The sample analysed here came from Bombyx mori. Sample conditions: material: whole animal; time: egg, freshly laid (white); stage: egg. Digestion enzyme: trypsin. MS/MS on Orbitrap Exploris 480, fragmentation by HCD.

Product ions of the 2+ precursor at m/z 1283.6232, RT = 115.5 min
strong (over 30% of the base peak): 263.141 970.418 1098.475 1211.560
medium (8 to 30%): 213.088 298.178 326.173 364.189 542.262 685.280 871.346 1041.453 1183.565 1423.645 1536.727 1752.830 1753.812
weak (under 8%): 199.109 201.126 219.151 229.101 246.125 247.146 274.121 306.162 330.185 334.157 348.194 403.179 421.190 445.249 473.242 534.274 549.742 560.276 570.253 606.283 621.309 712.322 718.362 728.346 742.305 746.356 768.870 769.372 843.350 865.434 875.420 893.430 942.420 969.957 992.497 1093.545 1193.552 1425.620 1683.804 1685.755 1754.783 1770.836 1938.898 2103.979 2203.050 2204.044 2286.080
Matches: {"[+26.0157]-MAFGHDGEVAGLPDIFSWFVTPF": 0.50}
Ions assigned:
mz,ion
199.109,internal TP
201.126,internal VT
213.088,internal PD
219.151,internal FV-CO
229.101,b2
246.125,internal SW-CO
247.146,internal FV
263.141,y2
274.121,internal SW
298.178,internal VTP
306.162,internal WF-CO
326.173,internal LPD
330.185,internal IFS-H2O
334.157,internal WF
348.194,internal IFS
364.189,y3
403.179,internal FSW-H2O
421.190,internal FSW
445.249,y4-H2O
473.242,internal PDIF
534.274,internal IFSW
542.262,a5
549.742,b11²⁺
560.276,internal PDIFS
570.253,b5
606.283,b12²⁺
685.280,b6
712.322,b14²⁺
742.305,b7
746.356,internal PDIFSW
768.870,b15²⁺
769.372,b15²⁺ 13C
843.350,a8
865.434,y7-H2O
871.346,b8
942.420,a9
969.957,b18-H2O²⁺
970.418,b9
1041.453,b10
1098.475,b11
1183.565,a12
1193.552,b12-H2O
1211.560,b12
1423.645,b14
1536.727,b15
1683.804,b16
1752.830,b17-H2O
1770.836,b17
1938.898,b18-H2O
2103.979,b19
2203.050,b20
2204.044,b20 13C
2286.080,b21-H2O